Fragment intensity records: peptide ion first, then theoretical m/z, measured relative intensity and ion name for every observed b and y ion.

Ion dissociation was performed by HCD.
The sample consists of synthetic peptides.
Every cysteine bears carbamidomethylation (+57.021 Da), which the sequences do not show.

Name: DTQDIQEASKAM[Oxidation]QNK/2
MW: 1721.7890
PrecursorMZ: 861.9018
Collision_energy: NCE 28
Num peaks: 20
217.082 11 b2
261.156 20 y2
345.140 13 b3
389.214 13 y3
460.167 100 b4
536.250 13 y4
573.251 54 b5
575.780 17 y10 2+
607.287 41 y5
632.322 37 y11 2+
735.382 17 y6
753.865 30 y13 2+
804.388 48 y14 2+
822.414 59 y7
893.451 54 y8
901.390 17 b8
1022.494 63 y9
1150.552 76 y10
1263.636 17 y11
1378.663 17 y12

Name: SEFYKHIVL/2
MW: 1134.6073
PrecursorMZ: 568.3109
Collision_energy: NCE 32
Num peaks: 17
132.102 12 y1
217.082 100 b2
231.170 46 y2
364.150 25 b3
396.687 23 b6 2+
453.229 20 b7 2+
460.274 14 y7 2+
481.313 20 y4
502.764 7 b8 2+
527.214 12 b4
609.408 18 y5
655.309 7 b5
772.472 16 y6
792.367 57 b6
905.452 64 b7
919.540 23 y7
1004.520 7 b8

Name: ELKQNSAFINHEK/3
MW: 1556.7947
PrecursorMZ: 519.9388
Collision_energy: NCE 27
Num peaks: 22
147.113 15 y1
243.134 7 b2
276.155 9 y2
320.674 11 y5 2+
350.685 7 b6 2+
386.203 4 b7 2+
394.208 39 y6 2+
413.214 15 y3
429.727 11 y7 2+
473.243 9 y8 2+
527.257 43 y4
530.265 7 y9 2+
594.294 4 y10 2+
640.341 63 y5
658.341 28 y11 2+
700.362 4 b6
706.352 7 b12 2+
771.400 11 b7
787.410 100 y6
858.447 24 y7
918.468 4 b8
945.479 4 y8

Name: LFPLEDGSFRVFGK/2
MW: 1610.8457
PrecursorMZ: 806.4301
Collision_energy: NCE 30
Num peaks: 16
147.113 2 y1
204.134 3 y2
261.160 6 b2
351.203 3 y3
358.213 2 b3
571.285 3 y10 2+
627.828 4 y11 2+
676.354 100 y12 2+
749.888 8 y13 2+
753.441 1 y6
840.473 1 y7
897.494 11 y8
1012.521 9 y9
1141.564 12 y10
1254.648 5 y11
1351.700 14 y12

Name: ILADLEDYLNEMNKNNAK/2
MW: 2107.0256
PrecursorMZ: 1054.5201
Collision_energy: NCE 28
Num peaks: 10
227.175 75 b2
413.239 75 b4
446.236 50 y4
770.393 25 b7
848.404 50 y14 2+
933.456 75 b8
941.436 100 y16 2+
997.978 25 y17 2+
1062.500 75 y9
1175.584 50 y10

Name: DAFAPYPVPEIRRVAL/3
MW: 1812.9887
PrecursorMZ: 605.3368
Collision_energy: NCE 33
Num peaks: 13
132.102 2 y1
187.071 14 b2
334.140 36 b3
364.250 3 y6 2+
405.177 6 b4
477.298 4 y8 2+
575.359 47 y10 2+
656.890 10 y11 2+
705.417 100 y12 2+
727.494 1 y6
740.935 21 y13 2+
814.470 6 y14 2+
953.589 2 y8

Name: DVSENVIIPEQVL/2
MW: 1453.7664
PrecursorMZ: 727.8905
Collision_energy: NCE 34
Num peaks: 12
132.102 50 y1
215.103 30 b2
231.170 41 y2
302.135 7 b3
359.229 20 y3
431.177 9 b4
545.220 35 b5
585.324 100 y5
644.289 96 b6
698.408 28 y6
757.373 39 b7
870.457 20 b8

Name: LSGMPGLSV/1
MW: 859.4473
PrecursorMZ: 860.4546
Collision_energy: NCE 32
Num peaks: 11
201.123 3 b2
205.118 4 y2
258.145 11 b3
318.202 4 y3
375.224 2 y4
389.185 2 b4
472.277 100 y5
543.260 5 b6
603.317 2 y6
656.344 5 b7
743.376 1 b8

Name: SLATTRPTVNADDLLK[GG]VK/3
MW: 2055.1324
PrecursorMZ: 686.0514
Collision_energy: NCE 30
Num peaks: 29
147.113 5 y1
201.123 37 b2
246.181 7 y2
272.160 8 b3
373.208 2 b4
488.319 13 y3
521.288 1 b10 2+
556.807 1 b11 2+
601.403 12 y4
630.357 3 b6
671.833 1 b13 2+
713.899 2 y12 2+
714.487 6 y5
727.410 3 b7
791.949 3 y13 2+
828.457 3 b8
829.514 9 y6
842.473 14 y14 2+
892.997 36 y15 2+
927.526 5 b9
928.515 100 y16 2+
944.541 9 y7
985.057 1 y17 2+
1015.578 5 y8
1041.569 2 b10
1112.606 1 b11
1129.621 4 y9
1342.660 3 b13
1426.790 1 y12

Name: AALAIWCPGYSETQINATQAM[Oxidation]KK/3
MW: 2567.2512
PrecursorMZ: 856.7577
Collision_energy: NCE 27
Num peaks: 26
143.081 2 b2
147.113 2 y1
256.166 27 b3
327.203 51 b4
440.287 17 b5
454.237 1 y8 2+
493.280 2 y4
626.366 9 b6
722.387 2 y6
733.369 2 y13 2+
786.397 6 b7
793.424 2 y7
814.901 2 y14 2+
843.412 5 y15 2+
883.449 4 b8
891.938 100 y16 2+
907.467 5 y8
940.471 7 b9
971.953 68 y17 2+
1020.551 4 y9
1064.993 84 y18 2+
1121.535 32 y19 2+
1157.054 13 y20 2+
1249.657 3 y11
1465.732 3 y13
1782.869 4 y16